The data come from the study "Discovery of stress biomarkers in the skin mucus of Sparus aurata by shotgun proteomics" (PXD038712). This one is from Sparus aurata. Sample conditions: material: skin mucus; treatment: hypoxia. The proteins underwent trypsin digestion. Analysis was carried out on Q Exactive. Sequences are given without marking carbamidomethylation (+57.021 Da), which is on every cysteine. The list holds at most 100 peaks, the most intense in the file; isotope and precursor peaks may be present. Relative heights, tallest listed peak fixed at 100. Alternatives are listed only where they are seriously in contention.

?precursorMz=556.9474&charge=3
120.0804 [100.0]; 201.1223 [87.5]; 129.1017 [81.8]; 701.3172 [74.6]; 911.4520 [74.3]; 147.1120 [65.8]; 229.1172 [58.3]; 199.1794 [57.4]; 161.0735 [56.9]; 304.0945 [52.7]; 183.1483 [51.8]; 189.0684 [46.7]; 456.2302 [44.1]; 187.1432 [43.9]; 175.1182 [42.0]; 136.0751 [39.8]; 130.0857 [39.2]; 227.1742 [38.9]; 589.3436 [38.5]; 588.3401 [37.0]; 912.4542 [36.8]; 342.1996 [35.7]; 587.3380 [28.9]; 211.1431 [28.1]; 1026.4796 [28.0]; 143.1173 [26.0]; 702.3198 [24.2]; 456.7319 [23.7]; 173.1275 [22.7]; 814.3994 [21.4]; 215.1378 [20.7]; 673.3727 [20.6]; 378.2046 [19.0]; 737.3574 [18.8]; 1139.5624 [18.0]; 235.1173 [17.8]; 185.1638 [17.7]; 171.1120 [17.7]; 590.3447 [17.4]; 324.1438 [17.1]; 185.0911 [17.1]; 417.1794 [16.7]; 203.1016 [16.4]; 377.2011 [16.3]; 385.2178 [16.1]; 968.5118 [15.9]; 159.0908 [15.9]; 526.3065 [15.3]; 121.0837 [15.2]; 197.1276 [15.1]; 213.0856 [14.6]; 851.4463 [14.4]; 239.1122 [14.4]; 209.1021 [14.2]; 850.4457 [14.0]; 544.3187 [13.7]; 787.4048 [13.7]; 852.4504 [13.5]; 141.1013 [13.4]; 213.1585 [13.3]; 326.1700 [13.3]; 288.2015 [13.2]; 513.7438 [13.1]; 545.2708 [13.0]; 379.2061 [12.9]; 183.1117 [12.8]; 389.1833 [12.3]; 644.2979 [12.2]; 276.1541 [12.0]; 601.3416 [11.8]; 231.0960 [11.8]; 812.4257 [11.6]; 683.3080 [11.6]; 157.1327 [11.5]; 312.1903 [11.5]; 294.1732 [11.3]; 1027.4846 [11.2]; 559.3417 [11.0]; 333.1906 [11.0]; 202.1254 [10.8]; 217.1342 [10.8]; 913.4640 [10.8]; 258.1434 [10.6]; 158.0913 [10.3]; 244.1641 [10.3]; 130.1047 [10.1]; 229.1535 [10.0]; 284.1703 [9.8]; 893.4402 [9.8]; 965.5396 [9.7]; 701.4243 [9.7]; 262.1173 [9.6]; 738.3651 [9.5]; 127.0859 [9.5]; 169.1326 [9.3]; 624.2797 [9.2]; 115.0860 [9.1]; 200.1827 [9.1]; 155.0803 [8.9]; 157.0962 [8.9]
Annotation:
| m/z | ion |
|---|---|
| 147.11 | y1 |
| 284.17 | y2 |
| 385.22 | y3 |
| 644.30 | y6 |
| 701.32 | y7 |
| 814.40 | y8 |
| 911.45 | y9 |
| 456.23 | y9++ |
| 1026.48 | y10 |
| 513.74 | y10++ |
| 1139.56 | y11 |
| 189.07 | b2 |
| 304.09 | b3 |
| 417.18 | b4 |
| 968.51 | b9 |
| 129.10 | y1-H2O |
| 130.09 | y1-NH3 |
| 683.31 | y7-H2O |
| 893.44 | y9-H2O |
| 161.07 | a2 |
| 389.18 | a4 |
| 326.17 | int. LDP |
| 342.20 | int. DII |
| 130.10 | y1-H2O M+1 |
| 456.73 | y9++ M+1 |
| 702.32 | y7 M+1 |
| 912.45 | y9 M+1 |
| 913.46 | y9 M+2 |
| 1027.48 | y10 M+1 |
Rank 1: GMDIILDPLGGSDTHK [almost certain]
PTMs: none | Chemical formula: C71H117N19O25S | Precursor mass error: +0.9 ppm | Bonds covered: 12 of 15 | Protein: Vesicle amine transport 1 (VAT1, A0A671W5S6) | Observed mass: 1667.820 Da